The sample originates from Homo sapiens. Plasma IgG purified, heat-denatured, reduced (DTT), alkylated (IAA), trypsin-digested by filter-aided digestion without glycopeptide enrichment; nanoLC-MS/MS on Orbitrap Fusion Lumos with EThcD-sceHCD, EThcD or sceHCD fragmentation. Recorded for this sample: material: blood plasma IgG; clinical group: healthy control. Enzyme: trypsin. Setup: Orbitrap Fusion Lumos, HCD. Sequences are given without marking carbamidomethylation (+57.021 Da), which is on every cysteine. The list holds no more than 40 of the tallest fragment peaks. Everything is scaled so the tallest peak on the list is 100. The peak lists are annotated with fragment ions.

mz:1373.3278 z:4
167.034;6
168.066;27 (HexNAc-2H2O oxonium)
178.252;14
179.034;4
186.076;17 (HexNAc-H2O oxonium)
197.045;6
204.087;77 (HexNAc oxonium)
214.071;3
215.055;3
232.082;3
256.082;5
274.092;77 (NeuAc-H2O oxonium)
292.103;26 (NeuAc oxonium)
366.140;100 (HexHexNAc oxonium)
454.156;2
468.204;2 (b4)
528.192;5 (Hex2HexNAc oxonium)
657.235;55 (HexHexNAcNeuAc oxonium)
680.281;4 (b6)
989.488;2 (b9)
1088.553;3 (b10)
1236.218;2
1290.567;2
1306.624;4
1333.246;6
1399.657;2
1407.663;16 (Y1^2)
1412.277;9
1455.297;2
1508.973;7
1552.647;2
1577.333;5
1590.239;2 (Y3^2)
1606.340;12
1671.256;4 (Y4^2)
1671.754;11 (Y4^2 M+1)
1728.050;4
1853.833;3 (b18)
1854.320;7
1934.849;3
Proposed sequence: LGHCPDPVLVNGEFSSSGPVNVSDK carrying about 2879 Da of N-glycan of unsettled composition (prob. 0.90)